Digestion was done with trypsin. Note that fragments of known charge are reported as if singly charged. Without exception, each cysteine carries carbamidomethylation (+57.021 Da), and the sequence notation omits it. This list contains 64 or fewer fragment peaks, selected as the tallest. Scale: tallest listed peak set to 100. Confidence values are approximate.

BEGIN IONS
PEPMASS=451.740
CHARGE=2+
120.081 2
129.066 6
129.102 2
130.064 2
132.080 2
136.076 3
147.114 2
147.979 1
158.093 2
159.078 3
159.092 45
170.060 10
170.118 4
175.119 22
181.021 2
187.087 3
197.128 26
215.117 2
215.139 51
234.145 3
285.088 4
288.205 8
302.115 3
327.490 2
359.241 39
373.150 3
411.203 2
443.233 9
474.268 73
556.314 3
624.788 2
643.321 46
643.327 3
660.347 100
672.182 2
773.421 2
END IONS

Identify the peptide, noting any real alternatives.
EIWDALR
Match probability: 0.99

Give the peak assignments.
y1+ = 175.119; y2+ = 288.205; y3+ = 359.241; y4+ = 474.268; y5+ = 660.347; y1-NH3+ = 158.093; y5-NH3+ = 643.321; b3-H2O+ = 411.203; a2+ = 215.139; WD internal = 302.115; WDA internal = 373.150; immonium W = 159.092

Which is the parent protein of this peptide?
Ubiquitin domain-containing protein 2 (LOC118276128, A0A9R0DEI5, Spodoptera frugiperda), residues 73 to 79 (shared; other genes: 2).

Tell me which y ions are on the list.
y1, y2, y3, y4 and y5.